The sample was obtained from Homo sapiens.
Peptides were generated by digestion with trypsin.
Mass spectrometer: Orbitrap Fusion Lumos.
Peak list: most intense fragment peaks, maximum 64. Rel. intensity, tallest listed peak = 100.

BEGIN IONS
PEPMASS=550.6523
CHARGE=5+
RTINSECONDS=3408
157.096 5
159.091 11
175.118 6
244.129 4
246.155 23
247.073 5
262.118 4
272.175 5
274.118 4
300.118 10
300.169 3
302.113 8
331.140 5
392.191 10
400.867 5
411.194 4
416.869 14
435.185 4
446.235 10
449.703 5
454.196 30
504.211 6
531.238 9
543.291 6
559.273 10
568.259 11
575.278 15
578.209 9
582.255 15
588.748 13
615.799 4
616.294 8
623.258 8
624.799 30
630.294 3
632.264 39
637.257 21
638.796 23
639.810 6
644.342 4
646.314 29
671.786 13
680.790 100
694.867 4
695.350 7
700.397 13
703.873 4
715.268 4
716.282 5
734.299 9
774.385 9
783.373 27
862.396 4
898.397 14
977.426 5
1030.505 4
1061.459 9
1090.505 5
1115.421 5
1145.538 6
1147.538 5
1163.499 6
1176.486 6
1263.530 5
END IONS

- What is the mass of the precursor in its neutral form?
  2748.225 Da, calculated as (m/z − 1.00728) × 5.

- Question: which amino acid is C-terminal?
  R = arginine.

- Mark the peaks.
  175.118 [y1] | 246.155 [y2] | 446.235 [y4] | 575.278 [y5] | 646.314 [y6] | 783.373 [y7] | 392.191 [y7^2] | 898.397 [y8] | 449.703 [y8^2] | 1061.459 [y9] | 531.238 [y9^2] | 1176.486 [y10] | 588.748 [y10^2] | 1263.530 [y11] | 632.264 [y11^2] | 680.790 [y12^2] | 454.196 [y12^3] | 247.073 [b2] | 504.211 [b4] | 734.299 [b6] | 862.396 [b7] | 977.426 [b8] | 1163.499 [b9] | 582.255 [b9^2] | 638.796 [b10^2] | 623.258 [y11-H2O^2] | 671.786 [y12-H2O^2] | 716.282 [b6-H2O] | 244.129 [int(DK)] | 272.175 [int(WI-CO)] | 274.118 [int(DW-CO)] | 300.118 [int(PSD)] | 300.169 [int(WI)] | 302.113 [int(DW)] | 543.291 [int(KDWI)] | 578.209 [int(PSDYD)] | 715.268 [int(PSDYDH)] | 159.091 [imm W]

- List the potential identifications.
    MDKEETKDWILPSDYDHAEAEAR, probability 99%

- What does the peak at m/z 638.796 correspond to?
  Peak at m/z 638.796, assigned b10^2: the first 10 residues (MDKEETKDWI), charge 2+.

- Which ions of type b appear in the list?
  b2, b4, b6, b7, b8, b9 and b10.